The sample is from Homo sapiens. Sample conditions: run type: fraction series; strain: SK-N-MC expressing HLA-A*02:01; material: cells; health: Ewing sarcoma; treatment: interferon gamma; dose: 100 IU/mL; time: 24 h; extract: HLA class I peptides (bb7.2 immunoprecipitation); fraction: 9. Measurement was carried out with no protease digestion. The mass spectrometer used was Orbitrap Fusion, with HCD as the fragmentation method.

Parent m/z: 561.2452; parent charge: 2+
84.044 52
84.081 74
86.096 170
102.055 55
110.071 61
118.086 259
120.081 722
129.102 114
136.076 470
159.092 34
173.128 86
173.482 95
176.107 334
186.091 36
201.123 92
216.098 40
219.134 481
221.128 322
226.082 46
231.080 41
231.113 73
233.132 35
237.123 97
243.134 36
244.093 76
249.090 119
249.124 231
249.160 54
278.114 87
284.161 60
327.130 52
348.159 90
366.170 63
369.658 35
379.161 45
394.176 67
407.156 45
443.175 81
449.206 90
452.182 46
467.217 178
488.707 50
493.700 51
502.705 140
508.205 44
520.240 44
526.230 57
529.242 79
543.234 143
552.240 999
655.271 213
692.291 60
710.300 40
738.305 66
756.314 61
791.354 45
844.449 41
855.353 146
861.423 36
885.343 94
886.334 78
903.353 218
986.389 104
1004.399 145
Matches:
  FTYNETM[+15.9949]TV (confident)
Chemical formula: C49H72N10O18S
Error: +1.0 ppm
Matched intensity: 75%
Bond coverage: 7 of 8
Protein match: Proteasome subunit alpha type-5 (PSMA5, P28066)
Residues: 101-109
Protein's organism: Homo sapiens
Observed mass: 1120.476 Da
Labelled peaks: 118.09 y(1), 219.13 y(2), 366.17 y(3), 467.22 y(4), 710.30 y(6), 249.12 b(2), 526.23 b(4), 655.27 b(5), 756.31 b(6), 903.35 b(7), 1004.40 b(8), 201.12 y(2)-H2O, 348.16 y(3)-H2O, 449.21 y(4)-H2O, 692.29 y(6)-H2O, 855.35 y(7)-H2O, 231.11 b(2)-H2O, 394.18 b(3)-H2O, 738.31 b(6)-H2O, 885.34 b(7)-H2O, 886.33 b(7)-NH3, 986.39 b(8)-H2O, 221.13 a(2), 529.24 parent-CH4SO 2+, 552.24 parent-H2O 2+, 216.10 internal NE-CO, 226.08 internal NE-H2O, 231.08 internal TM[+15.9949]-H2O, 244.09 internal NE, 249.09 internal TM[+15.9949], 278.11 internal YN, 379.16 internal TYN, 407.16 internal YNE, 508.21 internal TYNE, 84.04 imm. E-H2O, 102.06 imm. E, 120.08 imm. F, 136.08 imm. Y